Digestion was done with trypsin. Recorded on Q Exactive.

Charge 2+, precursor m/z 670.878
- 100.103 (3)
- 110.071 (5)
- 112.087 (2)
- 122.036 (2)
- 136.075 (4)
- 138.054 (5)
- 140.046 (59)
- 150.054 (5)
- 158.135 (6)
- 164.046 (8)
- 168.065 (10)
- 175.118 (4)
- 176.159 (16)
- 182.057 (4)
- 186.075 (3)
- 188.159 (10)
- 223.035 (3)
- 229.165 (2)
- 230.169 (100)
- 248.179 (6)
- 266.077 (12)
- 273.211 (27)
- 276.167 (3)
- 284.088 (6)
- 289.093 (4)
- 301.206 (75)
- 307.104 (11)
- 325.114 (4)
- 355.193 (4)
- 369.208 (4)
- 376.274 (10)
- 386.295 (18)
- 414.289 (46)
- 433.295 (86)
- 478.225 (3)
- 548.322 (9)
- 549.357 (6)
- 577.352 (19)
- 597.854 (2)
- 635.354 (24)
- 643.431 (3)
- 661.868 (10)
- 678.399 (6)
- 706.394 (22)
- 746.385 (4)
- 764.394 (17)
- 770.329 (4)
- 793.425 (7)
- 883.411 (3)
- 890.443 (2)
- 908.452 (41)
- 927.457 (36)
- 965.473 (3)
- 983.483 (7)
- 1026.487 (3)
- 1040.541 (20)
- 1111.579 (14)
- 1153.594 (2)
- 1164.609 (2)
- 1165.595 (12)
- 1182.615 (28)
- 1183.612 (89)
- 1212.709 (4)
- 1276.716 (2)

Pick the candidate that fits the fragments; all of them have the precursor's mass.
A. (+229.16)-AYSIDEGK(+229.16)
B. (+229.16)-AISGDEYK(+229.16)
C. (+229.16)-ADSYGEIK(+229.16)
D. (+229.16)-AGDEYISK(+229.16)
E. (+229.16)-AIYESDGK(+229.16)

Selected: E, (+229.16)-AIYESDGK(+229.16). Matches among the b and y ions: 6 for A, 6 for B, 4 for C, 4 for D and 14 for E.

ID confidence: 99%
Peak assignments: 136.075 = imm(Y); 230.169 = tag ion; 273.211 = a1; 301.206 = b1; 376.274 = y1; 386.295 = a2; 414.289 = b2; 433.295 = y2; 548.322 = y3; 549.357 = a3; 577.352 = b3; 635.354 = y4; 661.868 = p-18^2; 678.399 = a4; 706.394 = b4; 746.385 = y5-18; 764.394 = y5; 793.425 = b5; 890.443 = b6-18; 908.452 = b6; 927.457 = y6; 965.473 = b7; 1040.541 = y7